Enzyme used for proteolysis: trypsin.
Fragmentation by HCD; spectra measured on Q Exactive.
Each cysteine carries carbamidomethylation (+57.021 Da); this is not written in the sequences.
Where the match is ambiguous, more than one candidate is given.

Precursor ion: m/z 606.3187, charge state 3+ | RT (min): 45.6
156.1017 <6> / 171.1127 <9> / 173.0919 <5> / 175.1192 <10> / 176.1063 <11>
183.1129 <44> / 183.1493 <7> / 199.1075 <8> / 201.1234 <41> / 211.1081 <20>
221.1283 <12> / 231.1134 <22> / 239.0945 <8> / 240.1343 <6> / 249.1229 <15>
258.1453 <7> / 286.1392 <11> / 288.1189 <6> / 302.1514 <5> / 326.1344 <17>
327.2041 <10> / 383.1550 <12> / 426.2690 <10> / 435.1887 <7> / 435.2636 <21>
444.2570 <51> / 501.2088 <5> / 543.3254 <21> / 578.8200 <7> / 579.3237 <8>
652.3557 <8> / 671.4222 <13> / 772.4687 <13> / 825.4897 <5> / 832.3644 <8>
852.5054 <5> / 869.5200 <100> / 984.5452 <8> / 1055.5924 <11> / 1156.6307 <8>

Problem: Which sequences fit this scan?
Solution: EVDGIFTADPTKVPTAR
Posterior probability: 99%

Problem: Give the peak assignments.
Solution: 171.1127 [internal GI] | 173.0919 [internal TA] | 175.1192 [y1+] | 199.1075 [internal PT] | 201.1234 [a2+] | 211.1081 [b2-H2O+] | 221.1283 [internal FT-CO] | 231.1134 [internal FT-H2O] | 249.1229 [internal FT] | 286.1392 [internal DGI] | 288.1189 [internal TAD] | 326.1344 [b3-H2O+] | 327.2041 [internal PTK] | 383.1550 [b4-H2O+] | 426.2690 [internal PTKV] | 435.1887 [internal FTAD] | 435.2636 [y8++] | 444.2570 [y4+] | 543.3254 [y5+] | 578.8200 [y11++] | 579.3237 [y11++ M+1] | 652.3557 [y12++] | 671.4222 [y6+] | 772.4687 [y7+] | 869.5200 [y8+] | 984.5452 [y9+] | 1055.5924 [y10+] | 1156.6307 [y11+]

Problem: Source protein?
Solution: Aspartokinase (MMYC01_204757, A0A175W5L7), residues 261 to 277.